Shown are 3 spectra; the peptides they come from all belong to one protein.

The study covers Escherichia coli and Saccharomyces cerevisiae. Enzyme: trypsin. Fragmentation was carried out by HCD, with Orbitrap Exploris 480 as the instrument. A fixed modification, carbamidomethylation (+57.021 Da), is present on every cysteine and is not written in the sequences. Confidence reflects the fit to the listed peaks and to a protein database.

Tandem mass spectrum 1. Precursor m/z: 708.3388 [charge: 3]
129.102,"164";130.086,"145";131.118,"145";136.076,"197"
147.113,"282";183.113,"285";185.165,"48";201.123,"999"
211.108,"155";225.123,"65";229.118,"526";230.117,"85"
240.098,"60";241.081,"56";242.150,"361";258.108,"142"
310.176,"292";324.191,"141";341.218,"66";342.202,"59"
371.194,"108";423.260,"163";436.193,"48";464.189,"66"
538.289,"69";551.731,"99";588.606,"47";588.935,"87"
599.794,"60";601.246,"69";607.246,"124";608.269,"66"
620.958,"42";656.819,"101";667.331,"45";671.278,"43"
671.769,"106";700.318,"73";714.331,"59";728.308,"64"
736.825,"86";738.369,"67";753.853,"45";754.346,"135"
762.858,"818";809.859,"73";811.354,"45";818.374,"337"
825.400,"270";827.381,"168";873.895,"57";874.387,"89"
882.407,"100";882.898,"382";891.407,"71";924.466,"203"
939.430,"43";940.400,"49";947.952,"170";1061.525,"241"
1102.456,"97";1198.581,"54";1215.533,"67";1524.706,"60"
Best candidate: EVLQEPDNHHVSAEDLYK
Probability correct: 99%
Marked peaks: a2 (201.123); y13++ (762.858); b2 (229.118); y15-NH3++ (882.898); internal LQ (242.150); y14-H2O++ (818.374); y2 (310.176); y1 (147.113); y7 (825.400); y9 (1061.525); y8 (924.466); immonium Y (136.076); y16++ (947.952); y14++ (827.381); y1-H2O (129.102); y3 (423.260); b2-H2O (211.108); y1-NH3 (130.086); internal QE (258.108); b3-H2O (324.191); y13-NH3++ (754.346); internal LQE (371.194); y11++ (656.819); y15-H2O++ (882.407); internal PDNHHV (700.318); y15++ (891.407); y4 (538.289); internal PDNHH (601.246); y6 (738.369); internal PDNH (464.189); internal VLQ (341.218); y10++ (599.794); y13 (1524.706); internal QE-H2O (240.098); b3 (342.202); y12++ (714.331); y10 (1198.581); y13-H2O++ (753.853); y5 (667.331); y16-NH3++ (939.430)

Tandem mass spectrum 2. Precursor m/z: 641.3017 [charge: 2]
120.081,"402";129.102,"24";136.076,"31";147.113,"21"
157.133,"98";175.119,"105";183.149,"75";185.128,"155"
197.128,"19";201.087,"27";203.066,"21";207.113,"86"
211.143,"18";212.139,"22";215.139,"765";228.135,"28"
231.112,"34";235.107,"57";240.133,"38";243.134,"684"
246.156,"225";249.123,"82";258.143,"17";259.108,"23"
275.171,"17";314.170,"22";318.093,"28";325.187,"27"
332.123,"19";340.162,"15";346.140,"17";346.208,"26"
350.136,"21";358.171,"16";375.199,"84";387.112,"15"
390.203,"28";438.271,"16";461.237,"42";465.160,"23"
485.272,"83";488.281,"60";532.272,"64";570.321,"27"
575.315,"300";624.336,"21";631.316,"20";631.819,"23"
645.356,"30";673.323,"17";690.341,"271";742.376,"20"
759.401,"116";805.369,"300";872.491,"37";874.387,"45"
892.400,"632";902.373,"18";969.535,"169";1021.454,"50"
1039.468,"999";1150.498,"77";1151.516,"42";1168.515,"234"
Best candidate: IEFSDDSIEAR
Probability correct: 99%
Marked peaks: y9 (1039.468); a2 (215.139); b2 (243.134); y8 (892.400); immonium F (120.081); y5 (575.315); y7 (805.369); y6 (690.341); y10 (1168.515); y2 (246.156); y1 (175.119); internal FS-CO (207.113); y3 (375.199); y10-H2O (1150.498); y4 (488.281); internal FS (235.107); y9-H2O (1021.454); y8-H2O (874.387); internal SDD (318.093); b3 (390.203); internal EA (201.087); internal FSDD (465.160); internal IEA (314.170); internal FSD (350.136); internal SD (203.066); internal FSD-H2O (332.123); y3-NH3 (358.171)

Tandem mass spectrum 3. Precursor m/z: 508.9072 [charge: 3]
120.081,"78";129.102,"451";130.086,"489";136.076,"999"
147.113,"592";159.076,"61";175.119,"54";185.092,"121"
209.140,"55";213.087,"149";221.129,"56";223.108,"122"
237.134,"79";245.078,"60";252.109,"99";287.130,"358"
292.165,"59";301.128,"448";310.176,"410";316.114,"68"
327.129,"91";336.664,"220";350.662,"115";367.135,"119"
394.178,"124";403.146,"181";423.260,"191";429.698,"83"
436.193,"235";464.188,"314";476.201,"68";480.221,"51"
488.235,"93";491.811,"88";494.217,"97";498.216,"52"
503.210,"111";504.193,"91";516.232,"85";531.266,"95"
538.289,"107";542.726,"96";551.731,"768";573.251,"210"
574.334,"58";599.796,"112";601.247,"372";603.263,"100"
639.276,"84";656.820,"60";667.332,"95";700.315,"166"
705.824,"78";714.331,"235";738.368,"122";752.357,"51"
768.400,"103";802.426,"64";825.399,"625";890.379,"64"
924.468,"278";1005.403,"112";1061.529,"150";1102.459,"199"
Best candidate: PDNHHVSAEDLYK
Probability correct: 99%
Marked peaks: immonium Y (136.076); b10++ (551.731); y7 (825.399); y1 (147.113); y1-NH3 (130.086); y1-H2O (129.102); b5++ (301.128); y2 (310.176); b5 (601.247); b4 (464.188); y8 (924.468); a4 (436.193); y12++ (714.331); a5 (573.251); b10 (1102.459); y3 (423.260); internal SAED (403.146); b6 (700.315); y9 (1061.529); b2 (213.087); b7++ (394.178); y6 (738.368); a2 (185.092); internal DNH (367.135); b6++ (350.662); y10++ (599.796); y4 (538.289); internal NH (252.109); b9++ (494.217); b10-H2O++ (542.726); y9++ (531.266); y5 (667.332); internal NHHV (488.235); b3 (327.129); internal DNHH (504.193); b8++ (429.698); internal HV (237.134); y12-NH3++ (705.824); internal AED (316.114); internal SA (159.076); y11++ (656.820); internal ED (245.078); y2-H2O (292.165); internal HV-CO (209.140)

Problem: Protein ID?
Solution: Ferric uptake regulation protein (fur, P0A9B1, Escherichia coli).

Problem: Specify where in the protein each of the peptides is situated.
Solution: EVLQEPDNHHVSAEDLYK (24-41), PDNHHVSAEDLYK (29-41), IEFSDDSIEAR (100-110).

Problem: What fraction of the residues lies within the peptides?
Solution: Sequence coverage is 20% (29 of 148 residues).